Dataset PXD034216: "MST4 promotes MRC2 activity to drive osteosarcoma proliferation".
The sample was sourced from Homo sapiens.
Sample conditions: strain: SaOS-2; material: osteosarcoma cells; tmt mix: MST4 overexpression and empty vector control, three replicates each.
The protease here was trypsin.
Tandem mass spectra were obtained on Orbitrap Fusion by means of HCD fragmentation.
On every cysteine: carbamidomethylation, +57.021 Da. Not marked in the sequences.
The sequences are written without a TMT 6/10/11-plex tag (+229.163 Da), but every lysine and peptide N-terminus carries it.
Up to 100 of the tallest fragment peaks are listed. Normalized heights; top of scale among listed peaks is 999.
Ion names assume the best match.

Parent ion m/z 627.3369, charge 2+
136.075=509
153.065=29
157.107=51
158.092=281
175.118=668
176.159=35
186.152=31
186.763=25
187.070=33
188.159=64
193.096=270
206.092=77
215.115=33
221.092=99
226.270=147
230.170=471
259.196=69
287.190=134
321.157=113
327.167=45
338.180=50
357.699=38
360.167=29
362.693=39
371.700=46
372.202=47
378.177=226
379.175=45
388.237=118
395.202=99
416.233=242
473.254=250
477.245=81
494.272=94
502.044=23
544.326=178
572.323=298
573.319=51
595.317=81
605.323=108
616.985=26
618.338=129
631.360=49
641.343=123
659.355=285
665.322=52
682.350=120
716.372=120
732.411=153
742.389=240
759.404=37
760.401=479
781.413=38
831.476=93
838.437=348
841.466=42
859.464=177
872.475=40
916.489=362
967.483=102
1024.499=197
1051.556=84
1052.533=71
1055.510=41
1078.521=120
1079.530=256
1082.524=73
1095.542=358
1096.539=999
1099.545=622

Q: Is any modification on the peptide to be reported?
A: No reportable modification.

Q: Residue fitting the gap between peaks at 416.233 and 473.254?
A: The distance between the peaks is 57.021, which fits the residue mass of glycine (G), 57.021.

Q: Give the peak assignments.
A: 175.118 -> y1 | 136.075 -> immonium Y | 760.401 -> b6 | 230.170 -> whole tag | 916.489 -> b8 | 838.437 -> y8 | 572.323 -> b4 | 659.355 -> b5 | 158.092 -> y1-17 | 193.096 -> int GY-28 | 473.254 -> b3 | 416.233 -> b2 | 742.389 -> b6-18 | 378.177 -> y3-17 | 544.326 -> a4 | 859.464 -> b7 | 732.411 -> a6 | 287.190 -> b1 | 641.343 -> b5-18 | 682.350 -> y6 | 388.237 -> a2 | 321.157 -> y2-17 | 967.483 -> y9 | 221.092 -> int GY | 395.202 -> y3 | 494.272 -> y4 | 831.476 -> a7 | 477.245 -> y4-17 | 595.317 -> y5 | 259.196 -> a1 | 665.322 -> y6-17 | 157.107 -> y1-18 | 338.180 -> y2 | 631.360 -> a5 | 841.466 -> b7-18 | 781.413 -> y7 | 187.070 -> int EG

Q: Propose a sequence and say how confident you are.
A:
- GEGVSTVGYR | 0.99

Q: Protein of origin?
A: Thyroid transcription factor 1-associated protein 26 (CCDC59, Q9P031), residues 19 to 28.

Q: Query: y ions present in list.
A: y1, y2, y3, y4, y5, y6, y7, y8 and y9.